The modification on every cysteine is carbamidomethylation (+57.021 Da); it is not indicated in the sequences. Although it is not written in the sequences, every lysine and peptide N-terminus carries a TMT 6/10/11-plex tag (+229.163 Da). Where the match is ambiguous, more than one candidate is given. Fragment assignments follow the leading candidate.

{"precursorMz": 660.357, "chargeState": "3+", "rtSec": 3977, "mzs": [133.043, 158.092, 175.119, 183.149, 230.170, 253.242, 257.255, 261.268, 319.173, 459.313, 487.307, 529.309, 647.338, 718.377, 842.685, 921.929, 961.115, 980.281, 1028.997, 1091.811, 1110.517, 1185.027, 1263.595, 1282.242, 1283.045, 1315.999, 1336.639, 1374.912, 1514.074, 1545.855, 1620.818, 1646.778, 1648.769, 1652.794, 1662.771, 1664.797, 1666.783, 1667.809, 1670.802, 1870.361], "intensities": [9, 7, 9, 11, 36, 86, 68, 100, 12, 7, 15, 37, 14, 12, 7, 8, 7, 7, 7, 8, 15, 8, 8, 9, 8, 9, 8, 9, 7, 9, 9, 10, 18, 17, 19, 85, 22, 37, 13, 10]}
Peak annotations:
- y1 +R, 175.119
- y3 +SG, 319.173
- y5 +PI, 529.309
- b3 +GSL, 487.307
- b4 +C, 647.338
- b5 +A, 718.377
- y1-NH3, 158.092
- a3, 459.313
- imm(C(cam)), 133.043
- tag ion, 230.170
Best hit: GSLCASCQKPISGR, probability 0.90
Elemental formula: C76[13C]8H145N23[15N]2O25S2
Share of listed intensity explained: 20%
Bond coverage: 6 of 13
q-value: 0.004
Source protein: LIM zinc-binding domain-containing protein (MGAL_10B092248A, A0A8B6FBW2)
Position in protein: 495-508
Measured neutral mass: 1978.049 Da

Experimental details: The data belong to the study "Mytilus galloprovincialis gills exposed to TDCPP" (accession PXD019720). The sample was sourced from Mytilus galloprovincialis. Sample details: run type: fraction series; material: gills; mixed conditions: control, solvent control (acetone) and TDCPP 10 µg/L at 7 and 28 days; extract: high pH reversed-phase peptide fraction; fraction: fraction 7. Peptides were generated by digestion with trypsin. Recorded on LTQ Orbitrap Elite.